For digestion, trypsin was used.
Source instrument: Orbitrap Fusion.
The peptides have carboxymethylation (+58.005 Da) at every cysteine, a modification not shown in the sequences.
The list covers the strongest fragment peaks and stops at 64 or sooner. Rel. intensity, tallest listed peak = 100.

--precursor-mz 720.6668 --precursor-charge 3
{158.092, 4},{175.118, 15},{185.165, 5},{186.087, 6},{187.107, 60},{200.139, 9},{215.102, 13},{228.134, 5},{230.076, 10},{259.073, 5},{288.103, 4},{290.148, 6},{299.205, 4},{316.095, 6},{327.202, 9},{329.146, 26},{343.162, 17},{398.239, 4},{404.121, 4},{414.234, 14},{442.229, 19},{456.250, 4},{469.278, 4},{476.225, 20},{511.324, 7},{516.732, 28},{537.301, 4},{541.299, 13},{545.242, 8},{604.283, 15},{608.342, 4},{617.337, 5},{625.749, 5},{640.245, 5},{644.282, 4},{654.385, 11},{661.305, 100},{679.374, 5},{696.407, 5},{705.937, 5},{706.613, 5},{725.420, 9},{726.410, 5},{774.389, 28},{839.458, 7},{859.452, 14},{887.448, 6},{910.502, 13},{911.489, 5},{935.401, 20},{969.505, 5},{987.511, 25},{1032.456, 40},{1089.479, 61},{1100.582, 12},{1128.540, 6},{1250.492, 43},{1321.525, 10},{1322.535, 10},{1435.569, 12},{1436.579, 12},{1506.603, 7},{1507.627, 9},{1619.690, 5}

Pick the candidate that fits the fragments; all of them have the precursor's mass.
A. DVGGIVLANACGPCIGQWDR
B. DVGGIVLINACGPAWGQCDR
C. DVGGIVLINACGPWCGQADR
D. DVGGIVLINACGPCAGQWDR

Option A. Matched b and y fragment ions: 26 for A, 10 for B, 10 for C and 13 for D.

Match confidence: 0.99
Explained peaks: {"158.09": "y1-NH3", "175.12": "y1", "186.09": "internal-AN", "187.11": "a2", "215.10": "b2", "228.13": "internal-GGI", "259.07": "internal-PC", "290.15": "y2", "316.10": "internal-CGP", "327.20": "internal-VGGI", "329.15": "b4", "398.24": "internal-VLAN", "404.12": "internal-NACG", "414.23": "a5", "442.23": "b5", "476.23": "y3", "516.73": "y8++", "541.30": "b6", "545.24": "y9++", "604.28": "y4", "625.75": "y10++", "644.28": "y5-NH3", "654.39": "b7", "661.31": "y5", "725.42": "b8", "774.39": "y6", "839.46": "b9", "910.50": "b10", "935.40": "y7", "1032.46": "y8", "1089.48": "y9", "1128.54": "b12", "1250.49": "y10", "1321.53": "y11", "1322.54": "y11 M+1", "1435.57": "y12", "1436.58": "y12 M+1", "1506.60": "y13", "1619.69": "y14"}